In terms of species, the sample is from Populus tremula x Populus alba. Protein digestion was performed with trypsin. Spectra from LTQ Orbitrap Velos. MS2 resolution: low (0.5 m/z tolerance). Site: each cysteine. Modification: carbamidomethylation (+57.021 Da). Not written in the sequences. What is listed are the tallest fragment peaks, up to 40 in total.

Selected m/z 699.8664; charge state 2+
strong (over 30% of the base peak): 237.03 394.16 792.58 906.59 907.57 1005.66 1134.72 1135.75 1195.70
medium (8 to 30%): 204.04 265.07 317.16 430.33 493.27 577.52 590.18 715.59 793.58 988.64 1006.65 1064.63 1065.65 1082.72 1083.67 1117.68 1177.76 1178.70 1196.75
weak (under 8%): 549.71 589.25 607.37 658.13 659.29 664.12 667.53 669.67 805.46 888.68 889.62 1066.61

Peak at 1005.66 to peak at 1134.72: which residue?
Between the peaks lies a gap of 129.06, matching glutamate (E), for which the residue mass is 129.04.

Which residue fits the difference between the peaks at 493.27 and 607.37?
The peaks are 114.10 apart, matching asparagine (N) with residue mass 114.04.

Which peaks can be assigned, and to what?
| m/z | ion |
|---|---|
| 204.04 | y2 |
| 237.03 | a2 |
| 265.07 | b2 |
| 317.16 | y3 |
| 394.16 | b3 |
| 430.33 | y4 |
| 493.27 | b4 |
| 577.52 | y5 |
| 589.25 | b5-H2O |
| 590.18 | b5-NH3 |
| 607.37 | b5 |
| 792.58 | y7 |
| 793.58 | y7 isotope |
| 805.46 | b7-NH3 |
| 888.68 | y8-H2O |
| 906.59 | y8 |
| 907.57 | y8 isotope |
| 988.64 | y9-NH3 |
| 1005.66 | y9 |
| 1006.65 | y9 isotope |
| 1064.63 | b9-H2O |
| 1065.65 | b9-NH3 |
| 1066.61 | b9-NH3 isotope |
| 1082.72 | b9 |
| 1083.67 | b9 isotope |
| 1117.68 | y10-NH3 |
| 1134.72 | y10 |
| 1135.75 | y10 isotope |
| 1177.76 | b10-H2O |
| 1178.70 | b10-NH3 |
| 1195.70 | b10 |
| 1196.75 | b10 isotope |

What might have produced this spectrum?
* TYEVNSQFLIGK (98%)

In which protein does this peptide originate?
alpha-glucosidase (POPTR_011G154200, A0A2K1YKU4, Populus trichocarpa), residues 703 to 714; the same sequence is also encoded elsewhere (other genes: 3).

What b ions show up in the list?
b2, b3, b4, b5, b9 and b10.

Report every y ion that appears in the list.
y2, y3, y4, y5, y7, y8, y9 and y10.